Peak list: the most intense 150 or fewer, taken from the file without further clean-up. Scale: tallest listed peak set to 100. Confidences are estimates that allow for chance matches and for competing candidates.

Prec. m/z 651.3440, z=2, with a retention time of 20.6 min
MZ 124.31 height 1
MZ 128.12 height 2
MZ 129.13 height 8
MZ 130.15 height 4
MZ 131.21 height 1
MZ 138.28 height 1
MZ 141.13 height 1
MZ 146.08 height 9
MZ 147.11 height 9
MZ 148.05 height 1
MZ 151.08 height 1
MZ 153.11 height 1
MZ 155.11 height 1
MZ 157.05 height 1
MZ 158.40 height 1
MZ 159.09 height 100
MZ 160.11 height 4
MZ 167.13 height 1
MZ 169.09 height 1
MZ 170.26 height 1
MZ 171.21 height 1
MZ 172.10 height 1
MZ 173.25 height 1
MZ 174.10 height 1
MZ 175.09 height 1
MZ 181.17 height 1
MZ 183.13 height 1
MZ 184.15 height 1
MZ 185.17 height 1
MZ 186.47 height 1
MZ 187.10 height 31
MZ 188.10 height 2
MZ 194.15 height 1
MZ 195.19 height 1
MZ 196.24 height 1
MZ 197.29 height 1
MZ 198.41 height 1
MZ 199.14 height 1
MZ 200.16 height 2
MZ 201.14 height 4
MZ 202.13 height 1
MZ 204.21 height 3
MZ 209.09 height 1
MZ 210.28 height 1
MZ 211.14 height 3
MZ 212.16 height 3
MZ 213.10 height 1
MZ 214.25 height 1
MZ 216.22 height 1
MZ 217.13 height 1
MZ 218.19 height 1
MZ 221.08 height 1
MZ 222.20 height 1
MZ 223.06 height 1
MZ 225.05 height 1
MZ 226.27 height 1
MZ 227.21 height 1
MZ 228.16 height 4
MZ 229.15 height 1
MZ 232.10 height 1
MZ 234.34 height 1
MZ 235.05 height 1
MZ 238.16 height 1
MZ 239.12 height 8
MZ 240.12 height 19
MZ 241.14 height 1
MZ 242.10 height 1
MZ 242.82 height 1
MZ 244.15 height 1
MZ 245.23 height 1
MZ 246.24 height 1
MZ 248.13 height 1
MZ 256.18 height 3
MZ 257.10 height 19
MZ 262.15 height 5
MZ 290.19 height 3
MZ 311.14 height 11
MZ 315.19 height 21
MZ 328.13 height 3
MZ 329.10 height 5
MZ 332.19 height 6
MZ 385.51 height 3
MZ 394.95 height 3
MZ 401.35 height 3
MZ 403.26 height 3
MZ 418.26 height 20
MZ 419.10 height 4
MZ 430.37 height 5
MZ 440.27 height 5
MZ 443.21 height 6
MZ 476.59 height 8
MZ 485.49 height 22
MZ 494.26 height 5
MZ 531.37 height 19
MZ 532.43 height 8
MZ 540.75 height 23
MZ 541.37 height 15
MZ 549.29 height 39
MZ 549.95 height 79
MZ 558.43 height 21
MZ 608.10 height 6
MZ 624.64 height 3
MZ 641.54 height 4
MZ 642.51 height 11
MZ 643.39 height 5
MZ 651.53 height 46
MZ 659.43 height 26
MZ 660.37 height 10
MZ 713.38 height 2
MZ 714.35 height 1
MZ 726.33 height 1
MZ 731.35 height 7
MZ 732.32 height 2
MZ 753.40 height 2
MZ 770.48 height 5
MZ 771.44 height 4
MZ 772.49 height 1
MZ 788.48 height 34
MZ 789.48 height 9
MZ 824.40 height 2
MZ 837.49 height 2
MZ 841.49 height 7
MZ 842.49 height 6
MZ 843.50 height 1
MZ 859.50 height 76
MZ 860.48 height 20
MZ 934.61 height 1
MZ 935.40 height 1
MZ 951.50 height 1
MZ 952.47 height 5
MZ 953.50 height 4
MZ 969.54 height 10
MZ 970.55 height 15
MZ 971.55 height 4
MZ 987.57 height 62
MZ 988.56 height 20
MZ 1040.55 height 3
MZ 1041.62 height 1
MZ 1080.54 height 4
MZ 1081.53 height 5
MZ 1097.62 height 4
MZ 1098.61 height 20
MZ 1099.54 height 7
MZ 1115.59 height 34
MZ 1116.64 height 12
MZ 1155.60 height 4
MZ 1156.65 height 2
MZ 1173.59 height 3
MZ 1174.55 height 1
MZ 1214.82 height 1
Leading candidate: SVQQAEQIRDK
Posterior probability: 99%
Runners-up: none found
Elemental formula: C53H92N18O20 | Monoisotopic mass: 1300.6735 Da | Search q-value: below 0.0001 | Protein match: Trigger factor (tig, A0R199) | Location: 275-285 | Protein's organism: Mycolicibacterium smegmatis | Measured neutral mass: 1300.673 Da
Ion assignments:
mz,ion
129.13,y1-H2O
147.11,y1
159.09,a2
187.10,b2
262.15,y2
315.19,b3
394.95,y6²⁺
418.26,y3
419.10,y3 iso1
430.37,y7²⁺
443.21,b4
485.49,y8-H2O²⁺
494.26,y8²⁺
531.37,y4
532.43,y4 iso1
549.29,y9-H2O²⁺
558.43,y9²⁺
642.51,precursor-H2O²⁺
659.43,y5
660.37,y5 iso1
753.40,b7-H2O
770.48,y6-H2O
788.48,y6
789.48,y6 iso1
841.49,y7-H2O
859.50,y7
860.48,y7 iso1
969.54,y8-H2O
970.55,y8-NH3
971.55,y8-NH3 iso1
987.57,y8
988.56,y8 iso1
1040.55,b9
1041.62,b9 iso1
1097.62,y9-H2O
1098.61,y9-NH3
1099.54,y9-NH3 iso1
1115.59,y9
1116.64,y9 iso1
1155.60,b10
1156.65,b10 iso1

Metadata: The material is from Mycolicibacterium smegmatis. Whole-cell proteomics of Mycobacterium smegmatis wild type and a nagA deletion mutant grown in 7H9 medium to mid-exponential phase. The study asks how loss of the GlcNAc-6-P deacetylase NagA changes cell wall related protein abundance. Sample conditions: material: whole cells; medium: Middlebrook 7H9; time: mid-exponential phase (OD600 0.8); genotype: wild type. Cleaved with trypsin. Analysis was carried out on Orbitrap Fusion. Expect fragment mass errors of up to 0.5 m/z.